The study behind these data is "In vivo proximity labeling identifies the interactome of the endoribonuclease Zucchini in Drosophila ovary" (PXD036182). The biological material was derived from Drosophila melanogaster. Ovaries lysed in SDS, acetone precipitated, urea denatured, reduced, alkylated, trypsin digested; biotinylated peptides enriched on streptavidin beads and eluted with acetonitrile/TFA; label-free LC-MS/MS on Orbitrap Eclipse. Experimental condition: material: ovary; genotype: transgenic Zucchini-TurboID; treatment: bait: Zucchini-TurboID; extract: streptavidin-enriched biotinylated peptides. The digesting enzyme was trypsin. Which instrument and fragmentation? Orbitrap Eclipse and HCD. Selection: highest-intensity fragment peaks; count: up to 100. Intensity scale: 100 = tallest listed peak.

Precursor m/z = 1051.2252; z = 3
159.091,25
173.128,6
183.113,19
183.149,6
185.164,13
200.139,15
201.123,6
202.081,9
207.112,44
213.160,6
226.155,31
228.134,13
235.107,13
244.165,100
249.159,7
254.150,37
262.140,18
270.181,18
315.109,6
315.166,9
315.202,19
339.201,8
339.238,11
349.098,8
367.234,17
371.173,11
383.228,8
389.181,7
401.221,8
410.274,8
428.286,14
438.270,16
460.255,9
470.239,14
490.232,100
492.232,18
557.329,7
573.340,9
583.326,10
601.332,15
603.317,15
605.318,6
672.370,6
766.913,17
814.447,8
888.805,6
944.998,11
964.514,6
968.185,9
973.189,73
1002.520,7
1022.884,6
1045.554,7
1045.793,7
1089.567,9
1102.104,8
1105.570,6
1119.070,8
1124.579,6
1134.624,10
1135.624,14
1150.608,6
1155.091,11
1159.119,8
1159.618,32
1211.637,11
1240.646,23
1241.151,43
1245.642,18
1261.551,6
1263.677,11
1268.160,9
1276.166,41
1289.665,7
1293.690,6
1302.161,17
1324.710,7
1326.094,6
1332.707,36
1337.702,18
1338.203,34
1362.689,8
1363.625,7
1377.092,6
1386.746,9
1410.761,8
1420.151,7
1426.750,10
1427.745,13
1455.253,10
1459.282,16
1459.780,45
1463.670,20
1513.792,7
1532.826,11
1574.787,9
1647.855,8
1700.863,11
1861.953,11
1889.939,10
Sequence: SFPGVLAYNVSKAAVDQFTRC[Carbamidomethyl]VALELAPK
Estimated confidence: 0.99
Also possible: n/a
Formula: C143H227N37O41S | Calculated monoisotopic mass: 3150.6536 Da | Explained intensity: 58% | Bond coverage: 15 of 28 | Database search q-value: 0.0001 | From protein: RE01652p (Dmel\CG12171, Q9VNF3) | Protein positions: 148-176 | Species: Drosophila melanogaster | Stretches of unproven order: S1-F2, V10-K12, A13-V15, Q17-L24, P28-K29
Fragment matches: 207.112 = a2; 226.155 = y2-H2O; 235.107 = b2; 244.165 = y2; 254.150 = internal-PGV; 270.181 = internal-GVL; 315.202 = y3; 367.234 = internal-PGVL; 371.173 = b4-H2O; 389.181 = b4; 401.221 = internal-FPGV; 410.274 = y4-H2O; 428.286 = y4; 438.270 = internal-PGVLA; 470.239 = b5-H2O; 490.232 = internal-VDQF; 557.329 = y5; 573.340 = a6; 583.326 = b6-H2O; 601.332 = b6; 672.370 = b7; 766.913 = y13++; 944.998 = y17++; 973.189 = y27+++; 1045.554 = precursor-NH3+++; 1102.104 = y20++; 1150.608 = y21-NH3++; 1159.119 = y21++; 1240.646 = y22++; 1241.151 = y22++ 13C; 1263.677 = b12; 1276.166 = y23++; 1289.665 = b24-NH3++; 1332.707 = y24++; 1362.689 = b25++; 1386.746 = y12-H2O; 1410.761 = y26++; 1459.282 = y27++; 1459.780 = y27++ 13C; 1532.826 = y13; 1647.855 = y14